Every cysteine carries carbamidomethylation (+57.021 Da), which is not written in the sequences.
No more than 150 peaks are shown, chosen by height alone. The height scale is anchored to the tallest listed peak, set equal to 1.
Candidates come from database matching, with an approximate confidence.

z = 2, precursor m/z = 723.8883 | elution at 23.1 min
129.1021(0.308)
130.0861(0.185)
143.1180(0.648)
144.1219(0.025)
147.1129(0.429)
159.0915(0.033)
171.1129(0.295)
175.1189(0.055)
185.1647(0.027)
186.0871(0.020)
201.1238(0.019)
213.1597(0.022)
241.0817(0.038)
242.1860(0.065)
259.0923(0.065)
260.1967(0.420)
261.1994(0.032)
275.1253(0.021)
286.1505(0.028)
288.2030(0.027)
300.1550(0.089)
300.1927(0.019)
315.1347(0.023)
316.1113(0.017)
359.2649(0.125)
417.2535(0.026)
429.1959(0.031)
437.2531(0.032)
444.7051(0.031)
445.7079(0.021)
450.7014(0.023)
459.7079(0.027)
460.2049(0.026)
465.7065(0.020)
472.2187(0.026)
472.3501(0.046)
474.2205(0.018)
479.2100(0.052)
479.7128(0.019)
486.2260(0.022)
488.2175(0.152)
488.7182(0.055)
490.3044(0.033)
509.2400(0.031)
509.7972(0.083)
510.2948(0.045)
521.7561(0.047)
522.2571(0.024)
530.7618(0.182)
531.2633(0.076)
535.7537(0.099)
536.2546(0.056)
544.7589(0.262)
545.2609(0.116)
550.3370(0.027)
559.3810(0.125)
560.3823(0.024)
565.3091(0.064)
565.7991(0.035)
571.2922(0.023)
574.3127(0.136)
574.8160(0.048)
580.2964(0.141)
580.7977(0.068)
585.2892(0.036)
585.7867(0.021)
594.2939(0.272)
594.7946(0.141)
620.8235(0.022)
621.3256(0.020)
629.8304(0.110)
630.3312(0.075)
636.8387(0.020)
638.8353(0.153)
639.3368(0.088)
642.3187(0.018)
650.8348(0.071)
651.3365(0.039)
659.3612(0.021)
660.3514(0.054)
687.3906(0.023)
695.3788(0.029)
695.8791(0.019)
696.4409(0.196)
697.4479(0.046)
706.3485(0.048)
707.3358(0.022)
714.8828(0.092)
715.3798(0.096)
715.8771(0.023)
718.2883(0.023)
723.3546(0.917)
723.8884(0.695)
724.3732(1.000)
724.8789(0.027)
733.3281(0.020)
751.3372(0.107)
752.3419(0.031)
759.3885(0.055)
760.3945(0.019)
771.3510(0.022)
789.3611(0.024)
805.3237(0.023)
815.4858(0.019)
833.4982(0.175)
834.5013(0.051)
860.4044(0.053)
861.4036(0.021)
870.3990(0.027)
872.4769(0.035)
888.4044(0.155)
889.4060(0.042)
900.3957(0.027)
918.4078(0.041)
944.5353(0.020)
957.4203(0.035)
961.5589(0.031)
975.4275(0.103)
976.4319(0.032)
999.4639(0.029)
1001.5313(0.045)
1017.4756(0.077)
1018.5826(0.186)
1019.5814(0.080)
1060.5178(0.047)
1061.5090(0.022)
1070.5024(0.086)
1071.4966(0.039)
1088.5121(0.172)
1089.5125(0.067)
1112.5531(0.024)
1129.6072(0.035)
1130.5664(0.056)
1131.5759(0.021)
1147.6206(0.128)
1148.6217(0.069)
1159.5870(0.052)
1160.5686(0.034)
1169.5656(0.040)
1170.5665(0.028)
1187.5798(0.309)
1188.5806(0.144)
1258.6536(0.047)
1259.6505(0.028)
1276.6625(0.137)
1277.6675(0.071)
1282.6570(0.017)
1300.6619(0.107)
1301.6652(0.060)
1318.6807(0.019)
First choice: GIEEGQHHSLVLK (0.99)
PTMs: none
Molecular formula: C63H103N19O20
Calculated mass: 1445.7627 Da
Precursor error: -0.4 ppm
Intensity explained: 70%
Cleavages seen: 12 of 12
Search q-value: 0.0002
Neutral mass: 1445.762 Da
Order taken from the database: none
Peak labels: 147.1129: y1, 260.1967: y2, 359.2649: y3, 472.3501: y4, 559.3810: y5, 696.4409: y6, 833.4982: y7, 417.2535: y7²⁺, 961.5589: y8, 1018.5826: y9, 509.7972: y9²⁺, 1147.6206: y10, 574.3127: y10²⁺, 1276.6625: y11, 638.8353: y11²⁺, 695.3788: y12²⁺, 171.1129: b2, 300.1550: b3, 429.1959: b4, 751.3372: b7, 444.7051: b8²⁺, 975.4275: b9, 488.2175: b9²⁺, 1088.5121: b10, 544.7589: b10²⁺, 1187.5798: b11, 594.2939: b11²⁺, 1300.6619: b12, 650.8348: b12²⁺, 129.1021: y1-H2O, 130.0861: y1-NH3, 242.1860: y2-H2O, 815.4858: y7-H2O, 944.5353: y8-NH3, 1129.6072: y10-H2O, 565.3091: y10-H2O²⁺, 565.7991: y10-NH3²⁺, 1258.6536: y11-H2O, 629.8304: y11-H2O²⁺, 733.3281: b7-H2O, 957.4203: b9-H2O, 479.2100: b9-H2O²⁺, 1070.5024: b10-H2O, 535.7537: b10-H2O²⁺, 1169.5656: b11-H2O, 585.2892: b11-H2O²⁺, 1282.6570: b12-H2O, 642.3187: b12-NH3²⁺, 143.1180: a2, 1060.5178: a10, 1159.5870: a11, 714.8828: parent-H2O²⁺, 715.3798: parent-NH3²⁺, 723.8884: parent²⁺, 185.1647: LV-CO internal, 186.0871: GQ internal, 201.1238: SL internal, 213.1597: LV internal, 241.0817: EE-H2O internal, 259.0923: EE internal, 275.1253: HH internal, 300.1927: SLV internal, 316.1113: EEG internal, 437.2531: HSLV internal, 460.2049: GQHH internal, 144.1219: a2 M+1, 261.1994: y2 M+1, 479.7128: b9-H2O²⁺ M+1, 488.7182: b9²⁺ M+1, 510.2948: y9²⁺ M+1, 536.2546: b10-H2O²⁺ M+1, 545.2609: b10²⁺ M+1, 560.3823: y5 M+1, 574.8160: y10²⁺ M+1, 585.7867: b11-H2O²⁺ M+1, 594.7946: b11²⁺ M+1, 630.3312: y11-H2O²⁺ M+1, 639.3368: y11²⁺ M+1, 651.3365: b12²⁺ M+1, 695.8791: y12²⁺ M+1, 697.4479: y6 M+1, 715.8771: parent-NH3²⁺ M+1, 752.3419: b7 M+1, 834.5013: y7 M+1, 976.4319: b9 M+1, 1019.5814: y9 M+1, 1071.4966: b10-H2O M+1, 1089.5125: b10 M+1, 1148.6217: y10 M+1, 1170.5665: b11-H2O M+1, 1188.5806: b11 M+1, 1259.6505: y11-H2O M+1, 1277.6675: y11 M+1, 1301.6652: b12 M+1

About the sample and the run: The sample: organism: Metallosphaera javensis and Candidatus Micrarchaeota ARM-1; material: whole cells; treatment: co-culture with symbiont ARM-1. The proteins were cleaved with trypsin. The fragmentation method was HCD, and the measurements were made on Orbitrap Exploris 480.